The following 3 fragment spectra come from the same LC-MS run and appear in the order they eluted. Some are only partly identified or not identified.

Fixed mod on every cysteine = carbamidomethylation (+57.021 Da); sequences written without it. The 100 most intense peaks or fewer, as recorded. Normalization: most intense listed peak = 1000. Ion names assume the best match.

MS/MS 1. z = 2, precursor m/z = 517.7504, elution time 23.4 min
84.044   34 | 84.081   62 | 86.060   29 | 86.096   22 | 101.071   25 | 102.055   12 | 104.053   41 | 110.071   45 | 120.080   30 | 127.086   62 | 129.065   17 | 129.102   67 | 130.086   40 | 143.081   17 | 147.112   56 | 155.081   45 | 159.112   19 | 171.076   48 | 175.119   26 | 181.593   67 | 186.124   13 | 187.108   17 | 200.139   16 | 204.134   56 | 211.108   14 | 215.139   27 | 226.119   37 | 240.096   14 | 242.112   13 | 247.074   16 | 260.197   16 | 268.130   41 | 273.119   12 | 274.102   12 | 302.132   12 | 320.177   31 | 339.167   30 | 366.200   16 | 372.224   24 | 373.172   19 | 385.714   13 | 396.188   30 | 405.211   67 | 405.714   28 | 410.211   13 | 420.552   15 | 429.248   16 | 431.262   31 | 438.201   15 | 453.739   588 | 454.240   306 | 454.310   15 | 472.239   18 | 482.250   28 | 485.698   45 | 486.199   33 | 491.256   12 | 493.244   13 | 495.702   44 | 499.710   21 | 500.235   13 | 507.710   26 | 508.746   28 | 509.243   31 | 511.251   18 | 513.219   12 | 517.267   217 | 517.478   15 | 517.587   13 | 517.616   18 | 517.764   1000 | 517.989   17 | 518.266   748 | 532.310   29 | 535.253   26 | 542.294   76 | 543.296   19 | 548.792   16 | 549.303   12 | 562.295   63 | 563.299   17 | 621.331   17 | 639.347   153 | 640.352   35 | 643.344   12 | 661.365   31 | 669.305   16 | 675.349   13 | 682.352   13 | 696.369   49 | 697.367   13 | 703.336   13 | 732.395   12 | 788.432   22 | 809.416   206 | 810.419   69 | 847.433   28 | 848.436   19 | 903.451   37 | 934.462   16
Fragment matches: 147.112 is y1, 260.197 is y2, 431.262 is y4, 532.310 is y5, 788.432 is y7, 903.451 is y8, 247.074 is b2, 129.102 is y1-H2O, 130.086 is y1-NH3, 643.344 is y6-NH3, 385.714 is y7-H2O++, 508.746 is parent-H2O++, 509.243 is parent-NH3++, 84.044 is imm(Q-NH3), 84.081 is imm(K-NH3), 86.096 is imm(L/I), 101.071 is imm(Q), 104.053 is imm(M)
Likeliest peptide: MDQQTGNLK
Chance of being right: 0.90
Close rivals: n/a
Mass error: +0.0 ppm; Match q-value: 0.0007; Organism: Homo sapiens; Observed mass: 1033.486 Da; Termini: one end was not made by the enzyme; Residues whose order the peaks leave open: G6-N7

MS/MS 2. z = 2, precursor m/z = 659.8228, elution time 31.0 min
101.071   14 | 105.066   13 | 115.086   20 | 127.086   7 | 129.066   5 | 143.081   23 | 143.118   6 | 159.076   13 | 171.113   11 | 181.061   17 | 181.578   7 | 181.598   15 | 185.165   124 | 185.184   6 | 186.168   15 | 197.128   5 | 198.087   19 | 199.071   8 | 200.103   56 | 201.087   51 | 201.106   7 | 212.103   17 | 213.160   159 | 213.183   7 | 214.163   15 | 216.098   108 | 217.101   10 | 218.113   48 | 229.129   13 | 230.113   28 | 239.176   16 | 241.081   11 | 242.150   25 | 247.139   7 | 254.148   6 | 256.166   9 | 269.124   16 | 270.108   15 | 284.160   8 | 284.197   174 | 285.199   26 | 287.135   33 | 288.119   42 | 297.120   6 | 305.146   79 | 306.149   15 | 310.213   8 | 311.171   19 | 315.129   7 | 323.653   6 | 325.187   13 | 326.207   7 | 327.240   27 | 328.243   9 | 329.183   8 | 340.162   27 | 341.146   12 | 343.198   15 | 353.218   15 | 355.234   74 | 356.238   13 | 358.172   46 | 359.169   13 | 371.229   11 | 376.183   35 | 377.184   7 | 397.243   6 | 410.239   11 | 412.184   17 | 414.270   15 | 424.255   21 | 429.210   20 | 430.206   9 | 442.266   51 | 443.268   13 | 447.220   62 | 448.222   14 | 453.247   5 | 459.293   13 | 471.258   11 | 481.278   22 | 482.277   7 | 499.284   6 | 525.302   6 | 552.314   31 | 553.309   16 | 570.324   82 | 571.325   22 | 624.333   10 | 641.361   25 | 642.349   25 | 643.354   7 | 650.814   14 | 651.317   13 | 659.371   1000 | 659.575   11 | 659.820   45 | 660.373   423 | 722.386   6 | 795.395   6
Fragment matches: no assignments
Likeliest peptide: no confident match
Observed mass: 1317.631 Da

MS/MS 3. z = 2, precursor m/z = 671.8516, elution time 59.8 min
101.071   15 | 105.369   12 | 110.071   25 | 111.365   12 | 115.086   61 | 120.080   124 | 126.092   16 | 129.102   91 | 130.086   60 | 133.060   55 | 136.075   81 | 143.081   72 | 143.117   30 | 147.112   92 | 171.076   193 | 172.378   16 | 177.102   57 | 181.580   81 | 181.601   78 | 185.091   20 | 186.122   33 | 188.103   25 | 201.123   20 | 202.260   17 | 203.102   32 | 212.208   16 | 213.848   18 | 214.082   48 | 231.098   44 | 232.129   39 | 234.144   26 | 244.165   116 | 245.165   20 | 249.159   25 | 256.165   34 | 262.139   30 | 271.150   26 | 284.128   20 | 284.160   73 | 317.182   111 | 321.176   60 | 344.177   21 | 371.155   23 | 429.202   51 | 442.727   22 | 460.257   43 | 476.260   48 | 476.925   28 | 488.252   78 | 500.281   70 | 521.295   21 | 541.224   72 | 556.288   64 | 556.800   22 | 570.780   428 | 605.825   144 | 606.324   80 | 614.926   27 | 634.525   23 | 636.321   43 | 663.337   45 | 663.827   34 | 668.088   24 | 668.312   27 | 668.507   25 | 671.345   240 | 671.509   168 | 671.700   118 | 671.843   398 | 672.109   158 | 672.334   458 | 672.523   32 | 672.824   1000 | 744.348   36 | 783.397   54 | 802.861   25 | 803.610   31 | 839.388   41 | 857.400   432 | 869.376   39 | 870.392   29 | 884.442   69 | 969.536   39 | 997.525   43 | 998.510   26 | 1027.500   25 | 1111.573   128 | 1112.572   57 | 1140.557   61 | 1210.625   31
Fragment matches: 133.060 is y1, 232.129 is y2, 556.800 is y10++, 231.098 is b2, 344.177 is b3, 500.281 is b4, 783.397 is b7, 884.442 is b8, 442.727 is b8++, 997.525 is b9, 1111.573 is b10, 556.288 is b10++, 1210.625 is b11, 605.825 is b11++, 203.102 is a2, 969.536 is a9, 663.337 is parent-NH3++, 606.324 is b11++ M+1, 1112.572 is b10 M+1
Likeliest peptide: TELRPGETLNVN
Chance of being right: 0.99
Close rivals: n/a
Mass error: -0.1 ppm; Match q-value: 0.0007; Organism: Homo sapiens; Observed mass: 1341.689 Da; Termini: one end was not made by the enzyme; Residues whose order the peaks leave open: T1-E2, P5-E7

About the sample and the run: organism=Homo sapiens. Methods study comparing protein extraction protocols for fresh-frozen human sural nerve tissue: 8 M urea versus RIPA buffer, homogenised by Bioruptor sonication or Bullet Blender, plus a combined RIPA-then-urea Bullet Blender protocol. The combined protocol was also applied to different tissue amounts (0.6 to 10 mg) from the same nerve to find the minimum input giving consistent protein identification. Sample details: material: sural nerve tissue, fresh frozen; extract: RIPA buffer then 8 M urea, Bullet Blender; dose: 4700 µg tissue. Proteolysis was carried out with trypsin. Instrument used: Orbitrap Eclipse. Fragmentation used: HCD.